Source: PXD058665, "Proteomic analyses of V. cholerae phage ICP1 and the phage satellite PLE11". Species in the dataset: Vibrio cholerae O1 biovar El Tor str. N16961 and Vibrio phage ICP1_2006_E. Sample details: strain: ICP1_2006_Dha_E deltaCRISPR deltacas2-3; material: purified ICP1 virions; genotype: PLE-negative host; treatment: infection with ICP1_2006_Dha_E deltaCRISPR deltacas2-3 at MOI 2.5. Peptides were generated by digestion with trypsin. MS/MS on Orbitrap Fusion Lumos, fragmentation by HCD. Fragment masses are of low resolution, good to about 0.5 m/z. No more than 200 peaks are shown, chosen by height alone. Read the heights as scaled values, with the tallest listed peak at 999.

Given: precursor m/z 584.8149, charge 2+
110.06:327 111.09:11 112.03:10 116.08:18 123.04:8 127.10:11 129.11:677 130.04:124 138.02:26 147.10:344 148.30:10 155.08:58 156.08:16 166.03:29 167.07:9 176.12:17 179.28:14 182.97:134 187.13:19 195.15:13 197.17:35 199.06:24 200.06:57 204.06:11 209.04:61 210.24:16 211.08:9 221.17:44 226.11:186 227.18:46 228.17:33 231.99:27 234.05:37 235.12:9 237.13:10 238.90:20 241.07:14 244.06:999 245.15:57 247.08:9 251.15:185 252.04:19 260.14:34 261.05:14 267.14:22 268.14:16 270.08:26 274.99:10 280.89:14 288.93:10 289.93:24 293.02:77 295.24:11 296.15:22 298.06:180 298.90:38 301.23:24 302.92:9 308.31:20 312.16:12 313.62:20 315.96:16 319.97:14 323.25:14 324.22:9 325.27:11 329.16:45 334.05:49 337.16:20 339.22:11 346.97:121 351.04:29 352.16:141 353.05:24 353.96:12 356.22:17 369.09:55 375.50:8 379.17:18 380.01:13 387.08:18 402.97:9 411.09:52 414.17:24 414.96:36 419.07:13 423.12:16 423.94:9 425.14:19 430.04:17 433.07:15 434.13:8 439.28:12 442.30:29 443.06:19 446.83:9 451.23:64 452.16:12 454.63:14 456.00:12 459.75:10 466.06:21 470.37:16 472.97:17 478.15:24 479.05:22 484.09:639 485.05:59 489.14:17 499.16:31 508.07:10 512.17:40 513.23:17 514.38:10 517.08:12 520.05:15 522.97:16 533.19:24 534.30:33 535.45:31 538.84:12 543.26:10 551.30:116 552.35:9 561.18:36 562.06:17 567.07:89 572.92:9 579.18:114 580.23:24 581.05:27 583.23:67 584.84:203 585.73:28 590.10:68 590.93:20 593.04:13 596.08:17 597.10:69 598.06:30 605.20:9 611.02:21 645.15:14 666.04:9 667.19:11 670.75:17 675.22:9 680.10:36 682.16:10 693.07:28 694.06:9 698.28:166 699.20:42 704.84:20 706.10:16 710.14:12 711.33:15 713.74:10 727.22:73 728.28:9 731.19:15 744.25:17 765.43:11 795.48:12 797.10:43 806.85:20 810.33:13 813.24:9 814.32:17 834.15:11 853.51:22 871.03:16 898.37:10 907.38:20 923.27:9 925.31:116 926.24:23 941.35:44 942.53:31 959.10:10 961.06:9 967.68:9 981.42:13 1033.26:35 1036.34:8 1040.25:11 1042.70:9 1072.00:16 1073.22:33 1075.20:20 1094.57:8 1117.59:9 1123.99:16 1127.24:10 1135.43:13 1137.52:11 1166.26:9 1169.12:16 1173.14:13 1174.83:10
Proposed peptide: KVTLHC[Carbamidomethyl]ADPK [almost certain, 99%]
Mods: carbamidomethylation on C6
Monoisotopic mass: 1167.6070 Da
Precursor error: +7.0 ppm
Share of listed intensity explained: 39%
Bonds covered: 6 of 9
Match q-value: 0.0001
Protein match: Uncharacterized protein ORF123 (ORF123, F1D1E6)
Residues the ladder does not order: K1-V2, C6-D8
Interpreted peaks:
  147.10 y1
  244.06 y2
  590.10 y5
  727.22 y6
  941.35 y8
  329.16 b3
  442.30 b4
  579.18 b5
  925.31 b8
  129.11 y1-18
  226.11 y2-18
  561.18 b5-18
  907.38 b8-18
  200.06 a2
  414.17 a4
  551.30 a5
  110.06 immonium H
  562.06 b5-18 isotope
  580.23 b5 isotope
  590.93 y5 isotope
  728.28 y6 isotope
  926.24 b8 isotope
  942.53 y8 isotope